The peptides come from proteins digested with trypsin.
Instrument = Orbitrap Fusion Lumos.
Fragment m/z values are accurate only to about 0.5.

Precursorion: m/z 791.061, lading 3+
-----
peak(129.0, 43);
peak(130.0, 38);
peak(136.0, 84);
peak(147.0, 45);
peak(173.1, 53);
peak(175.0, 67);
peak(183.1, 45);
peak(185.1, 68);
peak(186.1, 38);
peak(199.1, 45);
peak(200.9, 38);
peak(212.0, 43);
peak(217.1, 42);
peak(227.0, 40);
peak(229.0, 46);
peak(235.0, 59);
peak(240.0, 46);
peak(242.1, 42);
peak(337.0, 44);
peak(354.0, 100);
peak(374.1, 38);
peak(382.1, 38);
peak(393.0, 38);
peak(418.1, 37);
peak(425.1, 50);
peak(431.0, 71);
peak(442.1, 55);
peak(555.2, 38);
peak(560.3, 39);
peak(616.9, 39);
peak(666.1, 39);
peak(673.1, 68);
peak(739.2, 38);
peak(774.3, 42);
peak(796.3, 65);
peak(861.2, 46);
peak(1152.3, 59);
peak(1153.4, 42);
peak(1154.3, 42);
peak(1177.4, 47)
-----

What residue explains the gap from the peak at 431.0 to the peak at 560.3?
The spacing comes out at 129.3. That corresponds to glutamate (E), residue mass 129.0.

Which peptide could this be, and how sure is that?
LAIQEALSM[Oxidation]M[Oxidation]VGAYSTLEGAQR
Assignment confidence: 0.99

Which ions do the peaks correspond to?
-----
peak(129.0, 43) [?];
peak(130.0, 38) [?];
peak(136.0, 84) [imm Y];
peak(147.0, 45) [?];
peak(173.1, 53) [?];
peak(175.0, 67) [y1];
peak(183.1, 45) [?];
peak(185.1, 68) [?];
peak(186.1, 38) [?];
peak(199.1, 45) [?];
peak(200.9, 38) [?];
peak(212.0, 43) [?];
peak(217.1, 42) [?];
peak(227.0, 40) [?];
peak(229.0, 46) [?];
peak(235.0, 59) [?];
peak(240.0, 46) [?];
peak(242.1, 42) [?];
peak(337.0, 44) [?];
peak(354.0, 100) [?];
peak(374.1, 38) [y3];
peak(382.1, 38) [?];
peak(393.0, 38) [?];
peak(418.1, 37) [?];
peak(425.1, 50) [?];
peak(431.0, 71) [y4];
peak(442.1, 55) [?];
peak(555.2, 38) [b5];
peak(560.3, 39) [y5];
peak(616.9, 39) [?];
peak(666.1, 39) [?];
peak(673.1, 68) [y6];
peak(739.2, 38) [b7];
peak(774.3, 42) [y7];
peak(796.3, 65) [?];
peak(861.2, 46) [y8];
peak(1152.3, 59) [y11];
peak(1153.4, 42) [y11 iso1];
peak(1154.3, 42) [?];
peak(1177.4, 47) [?]
-----